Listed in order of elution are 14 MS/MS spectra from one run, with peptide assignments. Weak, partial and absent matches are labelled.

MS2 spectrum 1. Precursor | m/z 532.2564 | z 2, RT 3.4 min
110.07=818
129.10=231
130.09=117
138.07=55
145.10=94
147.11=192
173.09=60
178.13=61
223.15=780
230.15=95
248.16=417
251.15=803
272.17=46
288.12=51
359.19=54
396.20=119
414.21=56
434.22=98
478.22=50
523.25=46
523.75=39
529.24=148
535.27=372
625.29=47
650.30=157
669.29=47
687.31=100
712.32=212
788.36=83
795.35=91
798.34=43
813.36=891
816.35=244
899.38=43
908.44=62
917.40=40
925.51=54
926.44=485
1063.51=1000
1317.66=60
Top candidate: HLYDTGETK (99%)
Labelled peaks: 147.11: y1, 248.16: y2, 434.22: y4, 535.27: y5, 650.30: y6, 813.36: y7, 926.44: y8, 251.15: b2, 414.21: b3, 529.24: b4, 687.31: b6, 816.35: b7, 917.40: b8, 129.10: y1-H2O, 130.09: y1-NH3, 230.15: y2-H2O, 359.19: y3-H2O, 795.35: y7-H2O, 908.44: y8-H2O, 396.20: b3-H2O, 669.29: b6-H2O, 798.34: b7-H2O, 223.15: a2, 788.36: a7, 523.25: precursor-H2O^2+, 288.12: int(TGE), 110.07: imm. H

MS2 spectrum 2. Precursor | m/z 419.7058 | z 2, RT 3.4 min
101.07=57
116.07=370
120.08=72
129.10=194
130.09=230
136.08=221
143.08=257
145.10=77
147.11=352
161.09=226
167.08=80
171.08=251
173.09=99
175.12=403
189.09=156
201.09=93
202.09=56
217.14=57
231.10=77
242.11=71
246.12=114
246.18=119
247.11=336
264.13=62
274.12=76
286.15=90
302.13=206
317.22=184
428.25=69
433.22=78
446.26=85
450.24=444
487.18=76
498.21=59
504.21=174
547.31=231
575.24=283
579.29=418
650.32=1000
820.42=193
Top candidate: STAEFQR (95%)
Labelled peaks: 175.12: y1, 450.24: y3, 579.29: y4, 650.32: y5, 189.09: b2, 286.15: y2-NH3, 433.22: y3-NH3, 171.08: b2-H2O, 242.11: b3-H2O, 161.09: a2, 145.10: int(TA-CO), 173.09: int(TA), 201.09: int(AE), 302.13: int(TAE), 101.07: imm. Q, 120.08: imm. F

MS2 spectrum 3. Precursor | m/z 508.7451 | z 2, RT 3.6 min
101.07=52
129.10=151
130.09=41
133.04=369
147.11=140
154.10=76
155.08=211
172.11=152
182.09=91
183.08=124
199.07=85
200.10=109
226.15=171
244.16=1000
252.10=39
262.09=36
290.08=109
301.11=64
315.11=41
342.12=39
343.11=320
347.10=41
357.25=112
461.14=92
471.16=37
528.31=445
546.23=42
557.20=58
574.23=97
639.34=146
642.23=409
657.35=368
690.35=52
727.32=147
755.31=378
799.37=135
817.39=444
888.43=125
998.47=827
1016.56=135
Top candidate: QAC(cam)EGNLPK (99%)
Labelled peaks: 147.11: y1, 244.16: y2, 357.25: y3, 528.31: y5, 657.35: y6, 817.39: y7, 888.43: y8, 200.10: b2, 129.10: y1-H2O, 130.09: y1-NH3, 226.15: y2-H2O, 639.34: y6-H2O, 799.37: y7-H2O, 182.09: b2-H2O, 183.08: b2-NH3, 342.12: b3-H2O, 343.11: b3-NH3, 471.16: b4-H2O, 642.23: b6-H2O, 755.31: b7-H2O, 101.07: a1, 172.11: a2, 262.09: int(C(cam)E-CO), 290.08: int(C(cam)E), 301.11: int(EGN), 347.10: int(C(cam)EG), 461.14: int(C(cam)EGN), 133.04: imm. C(cam)

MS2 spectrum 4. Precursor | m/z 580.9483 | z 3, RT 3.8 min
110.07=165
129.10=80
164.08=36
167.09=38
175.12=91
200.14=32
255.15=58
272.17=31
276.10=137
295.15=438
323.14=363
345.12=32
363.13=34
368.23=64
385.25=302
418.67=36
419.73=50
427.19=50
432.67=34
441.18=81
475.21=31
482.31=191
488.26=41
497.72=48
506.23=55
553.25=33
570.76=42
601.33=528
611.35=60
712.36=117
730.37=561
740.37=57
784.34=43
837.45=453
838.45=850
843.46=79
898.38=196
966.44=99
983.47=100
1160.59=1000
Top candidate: TKHEC(cam)QNLESEPIR (90%)
Labelled peaks: 175.12: y1, 385.25: y3, 601.33: y5, 730.37: y6, 843.46: y7, 784.34: b6, 898.38: b7, 506.23: b8^2+, 570.76: b9^2+, 368.23: y3-NH3, 712.36: y6-H2O, 441.18: b7-NH3^2+, 497.72: b8-NH3^2+, 110.07: imm. H

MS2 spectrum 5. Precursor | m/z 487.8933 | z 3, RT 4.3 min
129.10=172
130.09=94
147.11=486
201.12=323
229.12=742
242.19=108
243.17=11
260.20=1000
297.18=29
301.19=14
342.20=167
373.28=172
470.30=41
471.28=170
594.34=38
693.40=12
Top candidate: AGTNM(ox)MM(ox)VGVHGPK (35%) / AGTNMM(ox)M(ox)VGVHGPK (35%) / AGTNM(ox)M(ox)MVGVHGPK (20%)
These differ only in where the modification sits.
Labelled peaks (top candidate): 147.11: y1, 301.19: y3, 594.34: y6, 693.40: y7, 129.10: y1-H2O, 130.09: y1-NH3

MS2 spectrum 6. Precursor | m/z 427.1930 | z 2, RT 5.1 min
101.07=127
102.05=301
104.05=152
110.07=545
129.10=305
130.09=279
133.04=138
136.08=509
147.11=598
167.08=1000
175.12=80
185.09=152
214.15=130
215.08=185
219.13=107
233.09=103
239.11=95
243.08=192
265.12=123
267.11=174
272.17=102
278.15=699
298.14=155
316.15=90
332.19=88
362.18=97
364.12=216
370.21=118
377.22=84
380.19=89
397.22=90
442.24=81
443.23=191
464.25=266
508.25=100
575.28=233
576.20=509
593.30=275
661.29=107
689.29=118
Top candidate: EMESVMK (99%)
Labelled peaks: 147.11: y1, 278.15: y2, 377.22: y3, 464.25: y4, 593.30: y5, 129.10: y1-H2O, 130.09: y1-NH3, 575.28: y5-H2O, 243.08: b2-H2O, 102.05: a1, 233.09: a2, 298.14: int(ESV-H2O), 316.15: int(ESV), 104.05: imm. M

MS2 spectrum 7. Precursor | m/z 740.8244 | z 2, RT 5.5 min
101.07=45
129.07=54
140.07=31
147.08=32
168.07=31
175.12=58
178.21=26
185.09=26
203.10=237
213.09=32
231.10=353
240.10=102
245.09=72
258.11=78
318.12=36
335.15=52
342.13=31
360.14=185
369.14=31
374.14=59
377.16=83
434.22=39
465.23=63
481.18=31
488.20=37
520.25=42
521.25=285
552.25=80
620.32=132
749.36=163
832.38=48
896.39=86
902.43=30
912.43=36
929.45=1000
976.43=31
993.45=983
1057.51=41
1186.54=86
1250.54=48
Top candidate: TEEQPM(ox)EVSVC(cam)R (99%)
Labelled peaks: 175.12: y1, 335.15: y2, 434.22: y3, 521.25: y4, 620.32: y5, 749.36: y6, 896.39: y7, 993.45: y8, 1250.54: y10, 231.10: b2, 360.14: b3, 488.20: b4, 318.12: y2-NH3, 929.45: y8-CH4SO, 976.43: y8-NH3, 1057.51: y9-CH4SO, 552.25: y9-H2O^2+, 1186.54: y10-CH4SO, 213.09: b2-H2O, 342.13: b3-H2O, 203.10: a2, 240.10: int(EQ-H2O), 245.09: int(PM(ox)), 258.11: int(EQ), 374.14: int(PM(ox)E), 101.07: imm. Q

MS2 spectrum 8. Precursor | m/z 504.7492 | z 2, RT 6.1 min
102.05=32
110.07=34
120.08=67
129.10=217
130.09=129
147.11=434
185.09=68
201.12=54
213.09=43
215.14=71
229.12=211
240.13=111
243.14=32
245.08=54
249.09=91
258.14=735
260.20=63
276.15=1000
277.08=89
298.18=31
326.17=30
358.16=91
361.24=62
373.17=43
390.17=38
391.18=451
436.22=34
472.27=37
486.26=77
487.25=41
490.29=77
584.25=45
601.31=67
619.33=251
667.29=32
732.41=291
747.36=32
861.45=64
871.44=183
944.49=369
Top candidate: M(ox)ELEETIK (99%)
Labelled peaks: 147.11: y1, 260.20: y2, 361.24: y3, 490.29: y4, 619.33: y5, 732.41: y6, 861.45: y7, 277.08: b2, 390.17: b3, 129.10: y1-H2O, 130.09: y1-NH3, 472.27: y4-H2O, 601.31: y5-H2O, 213.09: b2-CH4SO, 326.17: b3-CH4SO, 584.25: b5-CH4SO, 249.09: a2, 102.05: imm. E

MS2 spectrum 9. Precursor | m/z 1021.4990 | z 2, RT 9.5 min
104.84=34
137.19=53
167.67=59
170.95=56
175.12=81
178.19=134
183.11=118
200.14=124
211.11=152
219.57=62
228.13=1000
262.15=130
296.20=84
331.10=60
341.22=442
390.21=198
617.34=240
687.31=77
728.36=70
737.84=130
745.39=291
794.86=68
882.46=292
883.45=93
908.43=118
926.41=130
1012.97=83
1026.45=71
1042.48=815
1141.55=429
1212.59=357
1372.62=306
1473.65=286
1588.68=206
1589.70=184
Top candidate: LNLLDTC(cam)AVC(cam)HQNIQSR (99%)
Labelled peaks: 175.12: y1, 262.15: y2, 390.21: y3, 617.34: y5, 745.39: y6, 882.46: y7, 1042.48: y8, 1141.55: y9, 1212.59: y10, 1372.62: y11, 1473.65: y12, 228.13: b2, 341.22: b3, 211.11: b2-NH3, 200.14: a2

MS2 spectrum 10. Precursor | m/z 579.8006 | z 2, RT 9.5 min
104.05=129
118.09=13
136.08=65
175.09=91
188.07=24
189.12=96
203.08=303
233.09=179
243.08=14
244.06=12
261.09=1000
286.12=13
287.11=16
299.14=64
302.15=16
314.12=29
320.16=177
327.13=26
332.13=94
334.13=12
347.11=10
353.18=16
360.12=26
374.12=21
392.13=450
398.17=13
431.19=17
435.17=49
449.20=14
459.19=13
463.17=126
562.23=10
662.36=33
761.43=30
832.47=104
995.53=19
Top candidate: YYAVNYPLR (90%)
Labelled peaks: 662.36: y5, 761.43: y6, 832.47: y7, 995.53: y8, 327.13: b2, 398.17: b3, 299.14: a2, 136.08: imm. Y

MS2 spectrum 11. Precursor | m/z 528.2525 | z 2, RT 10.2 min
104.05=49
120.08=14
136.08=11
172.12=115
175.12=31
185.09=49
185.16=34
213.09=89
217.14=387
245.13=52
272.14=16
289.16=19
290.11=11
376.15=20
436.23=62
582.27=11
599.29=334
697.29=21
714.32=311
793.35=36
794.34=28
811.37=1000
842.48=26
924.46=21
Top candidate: MLPDYFNR (99%)
Labelled peaks: 175.12: y1, 289.16: y2, 436.23: y3, 599.29: y4, 714.32: y5, 811.37: y6, 924.46: y7, 245.13: b2, 272.14: y2-NH3, 582.27: y4-NH3, 697.29: y5-NH3, 793.35: y6-H2O, 794.34: y6-NH3, 217.14: a2, 185.09: int(PD-CO), 213.09: int(PD), 376.15: int(PDY), 104.05: imm. M, 120.08: imm. F, 136.08: imm. Y

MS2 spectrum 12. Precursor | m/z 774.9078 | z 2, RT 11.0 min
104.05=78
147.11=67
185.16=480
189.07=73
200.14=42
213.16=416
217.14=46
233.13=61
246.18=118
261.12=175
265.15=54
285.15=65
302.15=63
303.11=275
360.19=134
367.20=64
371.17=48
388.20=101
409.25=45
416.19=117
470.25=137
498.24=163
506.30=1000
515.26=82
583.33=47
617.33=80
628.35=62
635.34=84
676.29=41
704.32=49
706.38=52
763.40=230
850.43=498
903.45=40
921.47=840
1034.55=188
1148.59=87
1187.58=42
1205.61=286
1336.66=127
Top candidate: VLMGNIGSGAEPYIK (90%)
Labelled peaks: 147.11: y1, 921.47: y9, 1034.55: y10, 1148.59: y11, 1205.61: y12, 1336.66: y13, 213.16: b2, 515.26: b5, 628.35: b6, 903.45: y9-H2O, 498.24: b5-NH3, 185.16: a2, 189.07: int(MG), 233.13: int(PY-CO), 261.12: int(PY), 285.15: int(GNI), 302.15: int(LMG), 303.11: int(MGN), 416.19: int(LMGN), 104.05: imm. M

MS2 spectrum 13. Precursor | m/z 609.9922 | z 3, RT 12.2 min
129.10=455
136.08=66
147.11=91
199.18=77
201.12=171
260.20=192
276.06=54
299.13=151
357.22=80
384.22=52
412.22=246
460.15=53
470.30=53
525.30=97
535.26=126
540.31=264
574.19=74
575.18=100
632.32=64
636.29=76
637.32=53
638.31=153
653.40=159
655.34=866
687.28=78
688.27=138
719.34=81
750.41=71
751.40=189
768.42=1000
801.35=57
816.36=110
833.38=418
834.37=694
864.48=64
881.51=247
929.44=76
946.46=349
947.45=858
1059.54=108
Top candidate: not identified

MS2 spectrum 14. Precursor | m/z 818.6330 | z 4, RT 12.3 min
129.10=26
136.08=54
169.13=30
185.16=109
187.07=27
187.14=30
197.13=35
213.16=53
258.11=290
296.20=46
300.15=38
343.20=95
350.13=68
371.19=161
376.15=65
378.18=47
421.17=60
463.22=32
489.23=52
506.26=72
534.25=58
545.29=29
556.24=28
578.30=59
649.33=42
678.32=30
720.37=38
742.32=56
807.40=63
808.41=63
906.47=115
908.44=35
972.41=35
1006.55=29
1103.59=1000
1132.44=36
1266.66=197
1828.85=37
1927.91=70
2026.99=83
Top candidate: LVTISKDPYEAC(cam)DGAHAVVIC(cam)TEWDM(ox)FK (90%)
Labelled peaks: 556.24: y4, 742.32: y5, 972.41: y7, 1132.44: y8, 213.16: b2, 1828.85: b17, 1927.91: b18, 2026.99: b19, 129.10: y1-H2O, 678.32: y5-CH4SO, 296.20: b3-H2O, 185.16: a2, 136.08: imm. Y

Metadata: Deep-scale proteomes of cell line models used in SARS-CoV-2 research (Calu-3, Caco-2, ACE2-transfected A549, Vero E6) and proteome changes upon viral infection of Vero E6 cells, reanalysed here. The proteins were cleaved with trypsin. The experiment used Orbitrap Fusion Lumos as its mass spectrometer.